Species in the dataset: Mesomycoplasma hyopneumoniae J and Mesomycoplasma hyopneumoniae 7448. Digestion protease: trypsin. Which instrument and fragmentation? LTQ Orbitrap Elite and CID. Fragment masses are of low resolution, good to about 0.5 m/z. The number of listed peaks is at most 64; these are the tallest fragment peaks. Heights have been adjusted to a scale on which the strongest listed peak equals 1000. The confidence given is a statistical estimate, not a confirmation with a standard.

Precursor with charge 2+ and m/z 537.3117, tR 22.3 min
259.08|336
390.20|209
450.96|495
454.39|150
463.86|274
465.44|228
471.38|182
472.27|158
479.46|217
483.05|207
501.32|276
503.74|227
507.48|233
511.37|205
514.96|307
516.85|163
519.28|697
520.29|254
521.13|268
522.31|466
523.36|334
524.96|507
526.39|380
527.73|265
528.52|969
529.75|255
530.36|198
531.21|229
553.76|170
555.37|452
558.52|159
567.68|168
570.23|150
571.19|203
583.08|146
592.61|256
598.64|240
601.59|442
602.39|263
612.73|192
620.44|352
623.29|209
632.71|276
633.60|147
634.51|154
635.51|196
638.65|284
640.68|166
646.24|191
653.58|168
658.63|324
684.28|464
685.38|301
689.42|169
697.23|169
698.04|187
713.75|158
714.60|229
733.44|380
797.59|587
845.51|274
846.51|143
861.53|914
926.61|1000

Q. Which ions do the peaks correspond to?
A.
y3: 390.20
b4: 454.39
y4-H2O: 501.32
y4: 519.28
y4 iso1: 520.29
precursor-H2O^2: 528.52
b5: 555.37
y5: 620.44
y6: 733.44
b7: 797.59
y7: 861.53
b8: 926.61

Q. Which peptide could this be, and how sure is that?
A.
#1 LVKITELEE (confidence 99%)

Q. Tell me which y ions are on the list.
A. y3, y4, y5, y6 and y7.

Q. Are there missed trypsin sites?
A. The sequence shows 1: after K3.